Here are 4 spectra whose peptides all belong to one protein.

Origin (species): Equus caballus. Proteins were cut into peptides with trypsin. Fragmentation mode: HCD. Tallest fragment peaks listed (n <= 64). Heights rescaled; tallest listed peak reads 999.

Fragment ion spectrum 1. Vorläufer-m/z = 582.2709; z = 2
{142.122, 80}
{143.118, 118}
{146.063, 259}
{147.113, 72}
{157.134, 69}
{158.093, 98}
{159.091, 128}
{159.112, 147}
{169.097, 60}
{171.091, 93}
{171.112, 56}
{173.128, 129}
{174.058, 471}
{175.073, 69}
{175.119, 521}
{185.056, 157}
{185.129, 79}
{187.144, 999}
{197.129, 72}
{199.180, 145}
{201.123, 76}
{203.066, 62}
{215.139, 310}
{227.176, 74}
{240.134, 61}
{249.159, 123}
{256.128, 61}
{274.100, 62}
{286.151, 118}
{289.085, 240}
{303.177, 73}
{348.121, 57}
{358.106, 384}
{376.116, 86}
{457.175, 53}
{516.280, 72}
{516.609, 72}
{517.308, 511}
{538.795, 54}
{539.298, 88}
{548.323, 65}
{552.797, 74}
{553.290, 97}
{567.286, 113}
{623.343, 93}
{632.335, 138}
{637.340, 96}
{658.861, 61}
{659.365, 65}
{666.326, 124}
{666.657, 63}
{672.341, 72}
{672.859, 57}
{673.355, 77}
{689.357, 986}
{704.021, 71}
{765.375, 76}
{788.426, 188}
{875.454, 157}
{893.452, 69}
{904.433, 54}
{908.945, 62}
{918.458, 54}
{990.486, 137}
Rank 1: [Acetyl]-MDSVGDTLQR - 99%
Peaks accounted for:
{142.122, 80} "unknown"
{143.118, 118} "unknown"
{146.063, 259} "a(1)"
{147.113, 72} "unknown"
{157.134, 69} "unknown"
{158.093, 98} "y(1)-NH3"
{159.091, 128} "unknown"
{159.112, 147} "unknown"
{169.097, 60} "unknown"
{171.091, 93} "unknown"
{171.112, 56} "unknown"
{173.128, 129} "unknown"
{174.058, 471} "b(1)"
{175.073, 69} "unknown"
{175.119, 521} "y(1)"
{185.056, 157} "int(DS-H2O)"
{185.129, 79} "unknown"
{187.144, 999} "int(TL-CO)"
{197.129, 72} "int(TL-H2O)"
{199.180, 145} "unknown"
{201.123, 76} "unknown"
{203.066, 62} "int(DS)"
{215.139, 310} "int(TL)"
{227.176, 74} "unknown"
{240.134, 61} "unknown"
{249.159, 123} "unknown"
{256.128, 61} "unknown"
{274.100, 62} "unknown"
{286.151, 118} "y(2)-NH3"
{289.085, 240} "b(2)"
{303.177, 73} "y(2)"
{348.121, 57} "a(3)"
{358.106, 384} "b(3)-H2O"
{376.116, 86} "b(3)"
{457.175, 53} "b(4)-H2O"
{516.280, 72} "unknown"
{516.609, 72} "unknown"
{517.308, 511} "y(4)"
{538.795, 54} "unknown"
{539.298, 88} "unknown"
{548.323, 65} "unknown"
{552.797, 74} "unknown"
{553.290, 97} "unknown"
{567.286, 113} "unknown"
{623.343, 93} "unknown"
{632.335, 138} "y(5)"
{637.340, 96} "unknown"
{658.861, 61} "unknown"
{659.365, 65} "unknown"
{666.326, 124} "unknown"
{666.657, 63} "unknown"
{672.341, 72} "unknown"
{672.859, 57} "unknown"
{673.355, 77} "unknown"
{689.357, 986} "y(6)"
{704.021, 71} "unknown"
{765.375, 76} "unknown"
{788.426, 188} "y(7)"
{875.454, 157} "y(8)"
{893.452, 69} "unknown"
{904.433, 54} "unknown"
{908.945, 62} "unknown"
{918.458, 54} "unknown"
{990.486, 137} "y(9)"

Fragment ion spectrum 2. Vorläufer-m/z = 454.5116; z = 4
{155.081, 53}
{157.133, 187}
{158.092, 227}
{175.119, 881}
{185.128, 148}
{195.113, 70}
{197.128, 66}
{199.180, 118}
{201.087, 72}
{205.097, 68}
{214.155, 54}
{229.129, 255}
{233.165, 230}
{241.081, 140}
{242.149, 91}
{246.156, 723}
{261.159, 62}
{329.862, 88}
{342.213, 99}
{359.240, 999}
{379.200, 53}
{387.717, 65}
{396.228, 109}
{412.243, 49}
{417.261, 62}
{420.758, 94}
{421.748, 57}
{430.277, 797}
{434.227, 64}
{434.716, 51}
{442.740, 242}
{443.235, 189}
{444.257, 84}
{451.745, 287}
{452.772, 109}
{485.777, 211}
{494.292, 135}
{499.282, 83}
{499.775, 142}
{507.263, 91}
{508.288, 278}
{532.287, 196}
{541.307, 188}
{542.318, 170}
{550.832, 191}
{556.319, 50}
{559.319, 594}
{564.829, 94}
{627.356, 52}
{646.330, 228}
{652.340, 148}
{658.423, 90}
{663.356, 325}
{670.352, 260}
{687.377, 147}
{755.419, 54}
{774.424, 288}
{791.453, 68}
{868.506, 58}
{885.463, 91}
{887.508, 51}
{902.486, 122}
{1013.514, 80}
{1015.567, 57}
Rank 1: FLRDNKQLLQEALAR - 99%
Peaks accounted for:
{155.081, 53} "unknown"
{157.133, 187} "int(AL-CO)"
{158.092, 227} "y(1)-NH3"
{175.119, 881} "y(1)"
{185.128, 148} "int(AL)"
{195.113, 70} "unknown"
{197.128, 66} "unknown"
{199.180, 118} "unknown"
{201.087, 72} "int(EA)"
{205.097, 68} "unknown"
{214.155, 54} "int(QL-CO)"
{229.129, 255} "y(2)-NH3"
{233.165, 230} "a(2)"
{241.081, 140} "unknown"
{242.149, 91} "int(QL)"
{246.156, 723} "y(2)"
{261.159, 62} "b(2)"
{329.862, 88} "unknown"
{342.213, 99} "y(3)-NH3"
{359.240, 999} "y(3)"
{379.200, 53} "b(6)-NH3^2"
{387.717, 65} "b(6)^2"
{396.228, 109} "unknown"
{412.243, 49} "unknown"
{417.261, 62} "b(3)"
{420.758, 94} "unknown"
{421.748, 57} "unknown"
{430.277, 797} "y(4)"
{434.227, 64} "unknown"
{434.716, 51} "unknown"
{442.740, 242} "b(7)-H2O^2"
{443.235, 189} "b(7)-NH3^2"
{444.257, 84} "unknown"
{451.745, 287} "b(7)^2"
{452.772, 109} "unknown"
{485.777, 211} "unknown"
{494.292, 135} "unknown"
{499.282, 83} "b(8)-H2O^2"
{499.775, 142} "b(8)-NH3^2"
{507.263, 91} "unknown"
{508.288, 278} "b(8)^2"
{532.287, 196} "b(4)"
{541.307, 188} "y(5)-H2O"
{542.318, 170} "unknown"
{550.832, 191} "unknown"
{556.319, 50} "b(9)-NH3^2"
{559.319, 594} "y(5)"
{564.829, 94} "b(9)^2"
{627.356, 52} "unknown"
{646.330, 228} "b(5)"
{652.340, 148} "unknown"
{658.423, 90} "unknown"
{663.356, 325} "unknown"
{670.352, 260} "y(6)-NH3"
{687.377, 147} "y(6)"
{755.419, 54} "unknown"
{774.424, 288} "b(6)"
{791.453, 68} "unknown"
{868.506, 58} "unknown"
{885.463, 91} "b(7)-NH3"
{887.508, 51} "unknown"
{902.486, 122} "b(7)"
{1013.514, 80} "unknown"
{1015.567, 57} "b(8)"

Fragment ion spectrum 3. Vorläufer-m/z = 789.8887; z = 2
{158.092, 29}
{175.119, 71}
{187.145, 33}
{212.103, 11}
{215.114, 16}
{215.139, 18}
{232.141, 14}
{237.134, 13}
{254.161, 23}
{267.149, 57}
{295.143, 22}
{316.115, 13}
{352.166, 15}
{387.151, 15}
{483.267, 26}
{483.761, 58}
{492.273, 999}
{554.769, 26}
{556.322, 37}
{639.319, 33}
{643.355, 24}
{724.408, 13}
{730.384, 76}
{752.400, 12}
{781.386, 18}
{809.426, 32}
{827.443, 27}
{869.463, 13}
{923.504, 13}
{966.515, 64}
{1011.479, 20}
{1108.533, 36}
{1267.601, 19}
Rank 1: FFGEDPRSSPNLGR - 99%
Peaks accounted for:
{158.092, 29} "y(1)-NH3"
{175.119, 71} "y(1)"
{187.145, 33} "unknown"
{212.103, 11} "int(PN)"
{215.114, 16} "y(2)-NH3"
{215.139, 18} "unknown"
{232.141, 14} "y(2)"
{237.134, 13} "unknown"
{254.161, 23} "int(PR)"
{267.149, 57} "a(2)"
{295.143, 22} "b(2)"
{316.115, 13} "unknown"
{352.166, 15} "b(3)"
{387.151, 15} "unknown"
{483.267, 26} "y(9)-H2O^2"
{483.761, 58} "y(9)-NH3^2"
{492.273, 999} "y(9)^2"
{554.769, 26} "unknown"
{556.322, 37} "y(5)"
{639.319, 33} "int(PRSSPN)"
{643.355, 24} "y(6)"
{724.408, 13} "unknown"
{730.384, 76} "y(7)"
{752.400, 12} "unknown"
{781.386, 18} "unknown"
{809.426, 32} "unknown"
{827.443, 27} "unknown"
{869.463, 13} "y(8)-NH3"
{923.504, 13} "unknown"
{966.515, 64} "y(9)-NH3"
{1011.479, 20} "unknown"
{1108.533, 36} "unknown"
{1267.601, 19} "y(12)-NH3"

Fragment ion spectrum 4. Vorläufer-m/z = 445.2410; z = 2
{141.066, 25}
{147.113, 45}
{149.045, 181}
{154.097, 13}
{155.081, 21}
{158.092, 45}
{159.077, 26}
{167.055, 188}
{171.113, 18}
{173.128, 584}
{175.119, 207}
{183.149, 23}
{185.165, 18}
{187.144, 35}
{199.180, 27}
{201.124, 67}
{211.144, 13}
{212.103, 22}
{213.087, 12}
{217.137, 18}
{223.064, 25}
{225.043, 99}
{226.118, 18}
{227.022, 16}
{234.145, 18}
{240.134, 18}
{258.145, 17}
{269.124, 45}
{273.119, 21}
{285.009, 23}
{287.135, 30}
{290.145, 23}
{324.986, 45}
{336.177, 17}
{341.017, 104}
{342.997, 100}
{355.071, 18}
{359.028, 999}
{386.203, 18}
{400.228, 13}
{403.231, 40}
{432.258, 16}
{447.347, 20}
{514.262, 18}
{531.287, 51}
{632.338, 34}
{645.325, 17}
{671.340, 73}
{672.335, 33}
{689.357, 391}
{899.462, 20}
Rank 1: SLGTQLDR - 99%
Peaks accounted for:
{141.066, 25} "int(GT-H2O)"
{147.113, 45} "unknown"
{149.045, 181} "unknown"
{154.097, 13} "unknown"
{155.081, 21} "unknown"
{158.092, 45} "y(1)-NH3"
{159.077, 26} "int(GT)"
{167.055, 188} "unknown"
{171.113, 18} "int(LG)"
{173.128, 584} "a(2)"
{175.119, 207} "y(1)"
{183.149, 23} "unknown"
{185.165, 18} "unknown"
{187.144, 35} "unknown"
{199.180, 27} "unknown"
{201.124, 67} "b(2)"
{211.144, 13} "unknown"
{212.103, 22} "unknown"
{213.087, 12} "unknown"
{217.137, 18} "unknown"
{223.064, 25} "unknown"
{225.043, 99} "unknown"
{226.118, 18} "unknown"
{227.022, 16} "unknown"
{234.145, 18} "unknown"
{240.134, 18} "b(3)-H2O"
{258.145, 17} "b(3)"
{269.124, 45} "int(GTQ-H2O)"
{273.119, 21} "y(2)-NH3"
{285.009, 23} "unknown"
{287.135, 30} "int(GTQ)"
{290.145, 23} "y(2)"
{324.986, 45} "unknown"
{336.177, 17} "y(6)-H2O^2"
{341.017, 104} "unknown"
{342.997, 100} "unknown"
{355.071, 18} "unknown"
{359.028, 999} "unknown"
{386.203, 18} "y(3)-NH3"
{400.228, 13} "unknown"
{403.231, 40} "y(3)"
{432.258, 16} "unknown"
{447.347, 20} "unknown"
{514.262, 18} "y(4)-NH3"
{531.287, 51} "y(4)"
{632.338, 34} "y(5)"
{645.325, 17} "unknown"
{671.340, 73} "y(6)-H2O"
{672.335, 33} "y(6)-NH3"
{689.357, 391} "y(6)"
{899.462, 20} "unknown"

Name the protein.
aldehyde dehydrogenase [NAD(P)(+)] (ALDH3B1, A0A9L0R9X0).

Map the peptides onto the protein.
MDSVGDTLQR (110-119), FLRDNKQLLQEALAR (145-159), SLGTQLDR (199-206), FFGEDPRSSPNLGR (380-393).

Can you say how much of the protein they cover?
Out of 577 residues, 47; that is 8%.